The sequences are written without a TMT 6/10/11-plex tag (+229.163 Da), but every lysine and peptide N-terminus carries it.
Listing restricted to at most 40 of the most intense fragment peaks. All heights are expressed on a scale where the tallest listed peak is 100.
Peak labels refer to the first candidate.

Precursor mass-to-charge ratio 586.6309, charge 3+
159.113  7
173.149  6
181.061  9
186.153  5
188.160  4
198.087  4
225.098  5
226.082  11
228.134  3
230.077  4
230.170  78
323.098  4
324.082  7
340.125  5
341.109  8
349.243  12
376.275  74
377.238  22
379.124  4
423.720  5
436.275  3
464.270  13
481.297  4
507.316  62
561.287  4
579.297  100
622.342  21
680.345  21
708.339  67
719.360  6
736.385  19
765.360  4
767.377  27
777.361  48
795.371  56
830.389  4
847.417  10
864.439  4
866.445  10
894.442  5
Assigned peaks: 228.13: int(VQ), 230.08: int(ND), 230.17: cleaved tag, 349.24: a_1+, 376.28: y_1+, 377.24: b_1+, 423.72: y_5-H2O++, 436.28: a_2+, 464.27: b_2+, 507.32: y_2+, 561.29: b_3-H2O+, 579.30: b_3+, 622.34: y_3+, 680.35: a_4+, 708.34: b_4+, 719.36: y_4-NH3+, 736.39: y_4+, 767.38: a_5+, 777.36: b_5-H2O+, 795.37: b_5+, 847.42: y_5-NH3+, 864.44: y_5+, 866.45: a_6+, 894.44: b_6+
Call: FSDESVQNDMK, 99%
Mods: only the fixed ones | Precursor error: +0.1 ppm | Share of listed intensity explained: 88% | Cleavages seen: 10 of 10 | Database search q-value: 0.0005 | Neutral mass: 1756.871 Da

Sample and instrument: Organism(s): Lathyrus oleraceus subsp. oleraceus. Conditions of this sample: material: seed protein isolate. The protein sample was treated with trypsin for digestion. Peptides were fragmented with HCD and the spectra were recorded on Q Exactive.